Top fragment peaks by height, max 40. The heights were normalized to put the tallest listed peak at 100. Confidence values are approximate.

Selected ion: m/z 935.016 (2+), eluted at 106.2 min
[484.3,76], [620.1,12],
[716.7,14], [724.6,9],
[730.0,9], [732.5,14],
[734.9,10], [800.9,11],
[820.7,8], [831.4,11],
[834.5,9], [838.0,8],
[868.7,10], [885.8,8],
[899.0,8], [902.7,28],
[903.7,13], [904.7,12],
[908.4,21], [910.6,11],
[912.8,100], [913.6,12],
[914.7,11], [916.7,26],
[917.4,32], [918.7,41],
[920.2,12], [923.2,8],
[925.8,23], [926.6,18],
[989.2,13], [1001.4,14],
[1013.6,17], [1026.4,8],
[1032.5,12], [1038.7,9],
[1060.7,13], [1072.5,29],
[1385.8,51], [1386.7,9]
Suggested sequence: [+229.1629]-QTSGEVGLAPTDPVLR (probable, 90%)
Modifications: a TMT 6/10/11-plex tag on the N-terminus
Formula: C78[13C]4H138N21[15N]O27
Matched intensity: 32%
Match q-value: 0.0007
Neutral mass: 1868.017 Da
Order taken from the database: Q1-E5, G7-L8, P10-D12, P13-R16
What each peak is:
484.3  y4
1385.8  b12
1072.5  b9
925.8  p-H2O(2+)
732.5  b5
1001.4  b8
831.4  b6
868.7  y8
1038.7  y10
1386.7  b12 13C

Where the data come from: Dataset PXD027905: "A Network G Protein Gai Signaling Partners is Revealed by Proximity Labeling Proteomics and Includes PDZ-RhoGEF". Sample from Homo sapiens. The protease here was trypsin. Acquisition: CID on Orbitrap Fusion. The fragment scans are low resolution (about ±0.5 m/z).